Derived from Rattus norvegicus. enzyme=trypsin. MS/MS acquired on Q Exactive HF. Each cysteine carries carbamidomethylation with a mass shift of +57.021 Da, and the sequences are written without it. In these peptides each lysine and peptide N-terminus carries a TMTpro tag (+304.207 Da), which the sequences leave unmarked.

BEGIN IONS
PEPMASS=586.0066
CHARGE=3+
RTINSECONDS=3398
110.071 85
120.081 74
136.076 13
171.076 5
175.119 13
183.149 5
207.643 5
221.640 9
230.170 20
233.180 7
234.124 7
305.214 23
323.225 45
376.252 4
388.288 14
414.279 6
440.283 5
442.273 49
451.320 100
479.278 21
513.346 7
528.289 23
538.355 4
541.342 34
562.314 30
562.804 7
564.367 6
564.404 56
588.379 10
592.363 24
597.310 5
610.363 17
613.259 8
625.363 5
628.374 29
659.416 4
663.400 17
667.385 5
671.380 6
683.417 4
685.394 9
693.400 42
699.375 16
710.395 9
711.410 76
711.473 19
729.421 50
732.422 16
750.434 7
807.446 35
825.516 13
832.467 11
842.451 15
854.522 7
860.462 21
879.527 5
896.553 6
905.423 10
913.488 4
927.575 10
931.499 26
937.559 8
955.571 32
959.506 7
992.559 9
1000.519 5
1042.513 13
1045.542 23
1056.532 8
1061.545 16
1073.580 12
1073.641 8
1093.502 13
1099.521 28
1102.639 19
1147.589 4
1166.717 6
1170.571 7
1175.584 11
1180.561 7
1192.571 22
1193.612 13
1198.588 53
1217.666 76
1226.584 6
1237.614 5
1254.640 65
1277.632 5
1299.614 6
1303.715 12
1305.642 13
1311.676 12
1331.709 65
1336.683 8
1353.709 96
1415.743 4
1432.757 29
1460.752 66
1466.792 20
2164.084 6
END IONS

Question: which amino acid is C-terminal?
It is lysine (K).

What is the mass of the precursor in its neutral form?
The m/z less the proton mass (1.00728), all multiplied by 3, is 1754.998 Da.

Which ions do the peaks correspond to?
451.320: y1, 564.404: y2, 711.473: y3, 825.516: y4, 896.553: y5, 442.273: b1, 221.640: b1++, 541.342: b2, 628.374: b3, 729.421: b4, 860.462: b5, 931.499: b6, 1045.542: b7, 879.527: y5-NH3, 610.363: b3-H2O, 711.410: b4-H2O, 842.451: b5-H2O, 913.488: b6-H2O, 1175.584: b8-NH3, 414.279: a1, 513.346: a2, 832.467: a5, 110.071: imm(H), 120.081: imm(F), 305.214: intact tag

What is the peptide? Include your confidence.
  HVSTMANFLK	very strong, 99%

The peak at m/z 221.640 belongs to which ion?
mz=221.640; ion=b1++; description=the first residue (H), charge 2+

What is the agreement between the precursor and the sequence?
With a calculated m/z of 586.0072, the error comes to -1.1 ppm.

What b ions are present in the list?
b1, b2, b3, b4, b5, b6 and b7.

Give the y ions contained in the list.
y1, y2, y3, y4 and y5.